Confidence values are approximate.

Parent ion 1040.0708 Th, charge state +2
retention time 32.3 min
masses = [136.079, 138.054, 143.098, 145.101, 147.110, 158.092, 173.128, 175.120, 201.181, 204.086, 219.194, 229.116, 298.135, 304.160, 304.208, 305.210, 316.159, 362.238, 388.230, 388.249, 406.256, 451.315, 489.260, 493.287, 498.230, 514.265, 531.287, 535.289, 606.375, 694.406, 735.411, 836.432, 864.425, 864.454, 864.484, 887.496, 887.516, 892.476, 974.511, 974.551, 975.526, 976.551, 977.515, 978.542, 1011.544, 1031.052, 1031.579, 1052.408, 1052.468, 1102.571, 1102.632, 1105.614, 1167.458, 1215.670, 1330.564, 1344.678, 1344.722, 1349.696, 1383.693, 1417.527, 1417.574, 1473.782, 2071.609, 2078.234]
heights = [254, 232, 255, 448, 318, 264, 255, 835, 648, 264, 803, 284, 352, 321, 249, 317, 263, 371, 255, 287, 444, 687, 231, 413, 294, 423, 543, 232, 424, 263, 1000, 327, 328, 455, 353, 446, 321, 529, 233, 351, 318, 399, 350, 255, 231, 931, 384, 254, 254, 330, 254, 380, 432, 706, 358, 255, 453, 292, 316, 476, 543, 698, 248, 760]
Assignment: [+304.2054]-TSLEELQSGSLVNLER (prob. 0.99)
PTMs: an iTRAQ 8-plex tag on the N-terminus; Elemental formula: C81[13C]7H151N24[15N]O32; Cleavages seen: 11 of 15; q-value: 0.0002; Residues whose order the peaks leave open: G9-V12, N13-L14
Fragment annotation:
| m/z | ion |
|---|---|
| 158.092 | y1-17 |
| 175.120 | y1 |
| 304.160 | y2 |
| 305.210 | tag ion |
| 406.256 | b1 |
| 493.287 | b2 |
| 514.265 | y4-17 |
| 531.287 | y4 |
| 606.375 | b3 |
| 735.411 | b4 |
| 864.454 | b5 |
| 887.496 | y8 |
| 974.511 | y9 |
| 1031.052 | prec-18^2 |
| 1102.571 | y10 |
| 1105.614 | b7 |
| 1215.670 | y11 |
| 1344.722 | y12 |
| 1473.782 | y13 |

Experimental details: The sample material stems from Arachis hypogaea. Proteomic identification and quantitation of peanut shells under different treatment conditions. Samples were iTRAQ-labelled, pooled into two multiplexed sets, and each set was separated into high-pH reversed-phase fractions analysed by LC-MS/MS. The proteins were cleaved with trypsin. The data come from TripleTOF 5600.